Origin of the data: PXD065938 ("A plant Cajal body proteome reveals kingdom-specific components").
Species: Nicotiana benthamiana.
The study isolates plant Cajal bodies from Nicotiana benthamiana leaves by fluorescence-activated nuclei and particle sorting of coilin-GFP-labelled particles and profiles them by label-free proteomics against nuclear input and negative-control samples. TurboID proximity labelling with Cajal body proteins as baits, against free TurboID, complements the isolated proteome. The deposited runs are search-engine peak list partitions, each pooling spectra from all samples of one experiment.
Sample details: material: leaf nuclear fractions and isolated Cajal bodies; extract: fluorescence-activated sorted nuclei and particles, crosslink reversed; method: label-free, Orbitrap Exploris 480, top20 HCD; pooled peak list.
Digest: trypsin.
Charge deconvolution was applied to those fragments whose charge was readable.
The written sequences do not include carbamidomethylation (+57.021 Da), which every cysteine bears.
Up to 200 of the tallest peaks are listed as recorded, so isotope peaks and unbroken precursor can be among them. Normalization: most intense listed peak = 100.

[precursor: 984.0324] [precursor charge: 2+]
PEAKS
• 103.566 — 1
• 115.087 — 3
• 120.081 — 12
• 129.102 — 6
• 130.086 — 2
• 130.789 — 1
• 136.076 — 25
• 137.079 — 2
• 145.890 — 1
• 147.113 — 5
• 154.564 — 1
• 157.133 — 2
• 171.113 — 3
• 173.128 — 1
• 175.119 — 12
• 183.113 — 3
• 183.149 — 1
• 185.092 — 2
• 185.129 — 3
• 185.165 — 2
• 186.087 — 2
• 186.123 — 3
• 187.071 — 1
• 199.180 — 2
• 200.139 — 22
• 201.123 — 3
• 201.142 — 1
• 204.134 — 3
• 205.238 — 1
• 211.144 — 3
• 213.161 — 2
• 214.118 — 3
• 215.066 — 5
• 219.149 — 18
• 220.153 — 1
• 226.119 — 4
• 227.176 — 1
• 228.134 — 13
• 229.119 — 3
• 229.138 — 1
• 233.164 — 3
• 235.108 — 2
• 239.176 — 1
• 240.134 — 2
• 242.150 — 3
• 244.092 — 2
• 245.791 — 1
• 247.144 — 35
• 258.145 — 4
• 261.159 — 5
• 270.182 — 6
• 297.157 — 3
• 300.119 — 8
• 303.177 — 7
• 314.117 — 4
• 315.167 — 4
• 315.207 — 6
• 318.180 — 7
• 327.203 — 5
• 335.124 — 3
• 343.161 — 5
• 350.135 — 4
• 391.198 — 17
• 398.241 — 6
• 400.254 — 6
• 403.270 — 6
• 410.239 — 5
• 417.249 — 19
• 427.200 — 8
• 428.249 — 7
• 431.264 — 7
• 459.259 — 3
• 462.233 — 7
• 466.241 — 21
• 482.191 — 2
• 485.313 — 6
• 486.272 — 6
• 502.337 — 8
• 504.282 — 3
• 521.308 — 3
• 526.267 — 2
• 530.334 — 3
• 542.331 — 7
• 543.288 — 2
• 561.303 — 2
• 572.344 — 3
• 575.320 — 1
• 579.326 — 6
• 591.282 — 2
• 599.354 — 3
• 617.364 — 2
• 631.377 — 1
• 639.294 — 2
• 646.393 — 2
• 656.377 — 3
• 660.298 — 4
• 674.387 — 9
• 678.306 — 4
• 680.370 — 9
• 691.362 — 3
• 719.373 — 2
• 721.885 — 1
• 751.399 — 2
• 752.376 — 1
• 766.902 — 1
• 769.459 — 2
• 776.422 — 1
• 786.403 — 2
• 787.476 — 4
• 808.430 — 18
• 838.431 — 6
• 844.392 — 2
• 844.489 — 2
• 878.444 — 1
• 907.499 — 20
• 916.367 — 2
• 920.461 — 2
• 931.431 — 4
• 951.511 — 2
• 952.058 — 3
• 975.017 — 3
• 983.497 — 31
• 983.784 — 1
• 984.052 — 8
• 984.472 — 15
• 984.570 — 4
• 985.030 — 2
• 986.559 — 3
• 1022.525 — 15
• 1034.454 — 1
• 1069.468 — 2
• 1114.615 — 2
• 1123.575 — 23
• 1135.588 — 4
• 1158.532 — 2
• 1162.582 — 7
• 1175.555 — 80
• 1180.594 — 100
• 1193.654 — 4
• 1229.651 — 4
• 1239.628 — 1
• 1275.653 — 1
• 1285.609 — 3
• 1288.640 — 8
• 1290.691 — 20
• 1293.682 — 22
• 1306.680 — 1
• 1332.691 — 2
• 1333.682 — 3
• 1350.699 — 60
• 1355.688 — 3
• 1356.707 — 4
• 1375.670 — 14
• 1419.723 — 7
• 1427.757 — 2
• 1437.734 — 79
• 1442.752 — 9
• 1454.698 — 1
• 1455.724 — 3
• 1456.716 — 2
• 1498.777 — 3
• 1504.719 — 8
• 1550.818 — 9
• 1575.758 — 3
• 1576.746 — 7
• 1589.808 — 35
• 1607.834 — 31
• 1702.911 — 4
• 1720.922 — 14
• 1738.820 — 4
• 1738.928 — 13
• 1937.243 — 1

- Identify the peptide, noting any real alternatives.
  1. VFIGLSGLGTDVQTLYQR: secure, 99%

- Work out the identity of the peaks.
  y1 +R = 175.119, y2 +Q = 303.177, y3 +Y = 466.241, y4 +L = 579.326, y5 +T = 680.370, y6 +Q = 808.430, y7 +V = 907.499, y8 +D = 1022.525, y9 +T = 1123.575, y10 +G = 1180.594, y11 +L = 1293.682, y12 +G = 1350.699, y13 +S = 1437.734, y13^2+ = 719.373, y14 +L = 1550.818, y15 +G = 1607.834, y16 +I = 1720.922, b2 +VF = 247.144, b4 +IG = 417.249, b5 +L = 530.334, b6 +S = 617.364, b7 +G = 674.387, b8 +L = 787.476, b9 +G = 844.489, y10-H2O = 1162.582, y12-H2O = 1332.691, y12-NH3 = 1333.682, y13-H2O = 1419.723, y14-H2O^2+ = 766.902, y16-H2O = 1702.911, b6-H2O = 599.354, b7-H2O = 656.377, b8-H2O = 769.459, a2 = 219.149, a5 = 502.337, a7 = 646.393, int. IG = 171.113, int. LS-CO = 173.128, int. LS-H2O = 183.113, int. VQ-CO = 200.139, int. LS = 201.123, int. VQ = 228.134, int. FI-CO = 233.164, int. GLS-H2O = 240.134, int. GLS = 258.145, int. FI = 261.159, int. GLSG = 315.167, int. FIG = 318.180, int. DVQ = 343.161, int. FIGL = 431.264, imm(F) = 120.081, imm(Y) = 136.076, imm(Y) 13C = 137.079, int. VQ-CO 13C = 201.142, a2 13C = 220.153, int. VQ 13C = 229.138

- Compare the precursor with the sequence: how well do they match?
  The error is -1.1 ppm relative to the theoretical m/z of 984.0335.

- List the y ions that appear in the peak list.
  y1, y2, y3, y4, y5, y6, y7, y8, y9, y10, y11, y12, y13, y14, y15 and y16.